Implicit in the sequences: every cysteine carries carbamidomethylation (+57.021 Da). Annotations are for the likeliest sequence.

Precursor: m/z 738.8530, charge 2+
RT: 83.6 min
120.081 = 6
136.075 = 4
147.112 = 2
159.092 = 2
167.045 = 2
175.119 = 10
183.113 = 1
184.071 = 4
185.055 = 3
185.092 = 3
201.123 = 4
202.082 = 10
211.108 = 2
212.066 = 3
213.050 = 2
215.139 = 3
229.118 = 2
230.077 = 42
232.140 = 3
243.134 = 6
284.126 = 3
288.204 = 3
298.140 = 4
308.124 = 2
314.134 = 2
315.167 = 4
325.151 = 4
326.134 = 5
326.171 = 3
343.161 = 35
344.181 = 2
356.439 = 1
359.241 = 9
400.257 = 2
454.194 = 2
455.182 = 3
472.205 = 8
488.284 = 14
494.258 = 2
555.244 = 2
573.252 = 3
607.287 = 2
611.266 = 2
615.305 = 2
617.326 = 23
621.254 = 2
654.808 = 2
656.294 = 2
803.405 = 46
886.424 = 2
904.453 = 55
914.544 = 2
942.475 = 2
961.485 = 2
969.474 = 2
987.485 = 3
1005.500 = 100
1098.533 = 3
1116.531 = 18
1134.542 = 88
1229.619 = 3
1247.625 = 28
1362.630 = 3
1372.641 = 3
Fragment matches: 175.12 -> y1; 288.20 -> y2; 359.24 -> y3; 488.28 -> y4; 617.33 -> y5; 803.41 -> y6; 904.45 -> y7; 1005.50 -> y8; 1134.54 -> y9; 1247.63 -> y10; 230.08 -> b2; 343.16 -> b3; 472.21 -> b4; 573.25 -> b5; 987.49 -> y8-H2O; 1116.53 -> y9-H2O; 1229.62 -> y10-H2O; 212.07 -> b2-H2O; 213.05 -> b2-NH3; 325.15 -> b3-H2O; 326.13 -> b3-NH3; 454.19 -> b4-H2O; 455.18 -> b4-NH3; 555.24 -> b5-H2O; 656.29 -> b6-H2O; 202.08 -> a2; 315.17 -> a3; 201.12 -> int. DL-CO; 215.14 -> int. LE-CO; 229.12 -> int. DL; 243.13 -> int. LE; 326.17 -> int. LET-H2O; 344.18 -> int. LET; 159.09 -> imm. W
Assignment: NDLETTWEEALR, probability 99%
Elemental formula: C63H97N17O24
Error: +1.5 ppm
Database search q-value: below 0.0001
Protein: Uncharacterized protein (TGME49_282180, A0A125YV77)
Protein positions: 184-195
Observed mass: 1475.691 Da
Residues whose order the peaks leave open: N1-D2

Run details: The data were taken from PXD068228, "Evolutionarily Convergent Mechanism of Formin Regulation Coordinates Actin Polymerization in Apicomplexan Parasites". Sample origin: Toxoplasma gondii ME49. Recorded for this sample: strain: ME49; extract: in-gel tryptic digest. The peptides result from digestion with trypsin. Instrument: Orbitrap Eclipse.